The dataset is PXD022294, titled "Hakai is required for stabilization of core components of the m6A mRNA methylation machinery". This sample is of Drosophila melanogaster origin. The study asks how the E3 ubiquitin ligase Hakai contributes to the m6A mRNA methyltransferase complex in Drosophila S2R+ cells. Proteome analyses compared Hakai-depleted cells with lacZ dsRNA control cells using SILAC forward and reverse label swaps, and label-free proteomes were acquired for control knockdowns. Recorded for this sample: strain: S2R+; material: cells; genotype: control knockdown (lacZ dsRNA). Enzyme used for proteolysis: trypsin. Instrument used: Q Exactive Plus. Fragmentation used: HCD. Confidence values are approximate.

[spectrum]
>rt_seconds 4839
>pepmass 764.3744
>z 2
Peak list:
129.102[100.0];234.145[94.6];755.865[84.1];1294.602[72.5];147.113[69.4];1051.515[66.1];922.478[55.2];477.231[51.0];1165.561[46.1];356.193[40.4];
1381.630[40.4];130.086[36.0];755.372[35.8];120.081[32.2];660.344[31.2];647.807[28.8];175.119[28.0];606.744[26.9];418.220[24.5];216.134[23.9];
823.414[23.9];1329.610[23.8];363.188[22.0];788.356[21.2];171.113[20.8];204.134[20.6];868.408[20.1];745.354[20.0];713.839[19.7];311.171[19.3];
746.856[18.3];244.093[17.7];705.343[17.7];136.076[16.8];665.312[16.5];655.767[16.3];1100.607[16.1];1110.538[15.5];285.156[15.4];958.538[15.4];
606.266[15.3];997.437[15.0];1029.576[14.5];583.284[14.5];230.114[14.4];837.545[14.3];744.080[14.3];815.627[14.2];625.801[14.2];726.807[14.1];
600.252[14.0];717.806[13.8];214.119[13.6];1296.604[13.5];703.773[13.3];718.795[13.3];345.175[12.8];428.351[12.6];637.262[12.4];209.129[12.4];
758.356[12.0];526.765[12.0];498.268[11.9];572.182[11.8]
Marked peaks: immonium F at 120.081 | y1-H2O at 129.102 | y1-NH3 at 130.086 | immonium Y at 136.076 | y1 at 147.113 | y2-H2O at 216.134 | y2 at 234.145 | int(EN) at 244.093 | y3-H2O at 345.175 | y3 at 363.188 | b3 at 418.220 | y4 at 477.231 | b9++ at 583.284 | y5 at 606.266 | b10++ at 647.807 | b5 at 660.344 | y6 at 705.343 | p-H2O++ at 755.372 | p-NH3++ at 755.865 | b6 at 823.414 | y7 at 868.408 | b7 at 922.478 | y8 at 997.437 | b8 at 1051.515 | y9 at 1110.538 | b9 at 1165.561 | b10 at 1294.602 | b11 at 1381.630
Assignment: FNRLEYVENESK
Estimated probability: 99%
PTMs: none
Chemical formula: C67H102N18O23
Theoretical neutral mass: 1526.7365 Da
Precursor mass error: -1.5 ppm
Bonds covered: 9 of 11
Species: Drosophila melanogaster
Observed mass: 1526.734 Da